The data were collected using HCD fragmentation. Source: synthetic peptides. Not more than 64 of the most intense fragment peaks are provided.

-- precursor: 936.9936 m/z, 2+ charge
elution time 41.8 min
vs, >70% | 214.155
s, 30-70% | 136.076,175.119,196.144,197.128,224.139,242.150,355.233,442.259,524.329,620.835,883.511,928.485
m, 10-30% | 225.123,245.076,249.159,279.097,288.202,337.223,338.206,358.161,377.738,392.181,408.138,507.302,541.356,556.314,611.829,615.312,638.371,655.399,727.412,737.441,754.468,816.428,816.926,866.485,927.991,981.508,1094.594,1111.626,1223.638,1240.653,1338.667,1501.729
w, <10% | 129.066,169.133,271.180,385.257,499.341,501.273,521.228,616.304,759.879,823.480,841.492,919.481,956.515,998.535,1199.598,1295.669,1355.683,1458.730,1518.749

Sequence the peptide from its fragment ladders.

Precursor: m/z 936.9936; charge: 2+; neutral mass: 1871.973 Da.

From a start of water plus a proton (19.018), the y ions read from the C-terminal end:
y1 175.119: +156.101 = R
y2 288.202: +113.083 = L/I
y4 541.356: +253.154 = a gap that could be P + R
y5 655.399: +114.043 = N
y6 754.468: +99.069 = V
y7 883.511: +129.043 = E
y8 998.535: +115.024 = D
y9 1111.626: +113.091 = L/I
y10 1240.653: +129.027 = E
y11 1355.683: +115.030 = D
y12 1518.749: +163.066 = Y
Mass difference, last y ion to MH+: 354.23 = an unassigned stretch

b ions, from the N-terminus, starting at a proton (1.007):
b2 242.150: +241.143 = a gap that could be L/I + Q
b3 355.233: +113.083 = L/I

These steps get as far as <241.143>LYDELDEVN<253.154>LR, leaving the gaps open. I and L are not distinguished.

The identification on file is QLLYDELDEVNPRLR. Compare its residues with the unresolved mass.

- QL: calculated 241.143, observed 241.143
- PR: calculated 253.154, observed 253.154
Total: 1871.974 Da calculated, 1871.973 Da from the precursor.

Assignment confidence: firm, 99%
Peak annotations:
136.076  imm. Y
175.119  y1
214.155  a2
224.139  b2-H2O
225.123  b2-NH3
242.150  b2
245.076  int DE
279.097  int YD
288.202  y2
337.223  b3-H2O
338.206  b3-NH3
355.233  b3
358.161  int DEL
392.181  int LYD
408.138  int YDE
442.259  y7(2+)
501.273  b4-NH3
524.329  y4-NH3
541.356  y4
556.314  y9(2+)
611.829  y10-H2O(2+)
615.312  b5-H2O
620.835  y10(2+)
638.371  y5-NH3
655.399  y5
737.441  y6-NH3
754.468  y6
759.879  y12(2+)
816.428  y13(2+)
816.926  y13(2+) isotope
866.485  y7-NH3
883.511  y7
927.991  prec-H2O(2+)
928.485  prec-NH3(2+)
981.508  y8-NH3
998.535  y8
1094.594  y9-NH3
1111.626  y9
1223.638  y10-NH3
1240.653  y10
1338.667  y11-NH3
1355.683  y11
1501.729  y12-NH3
1518.749  y12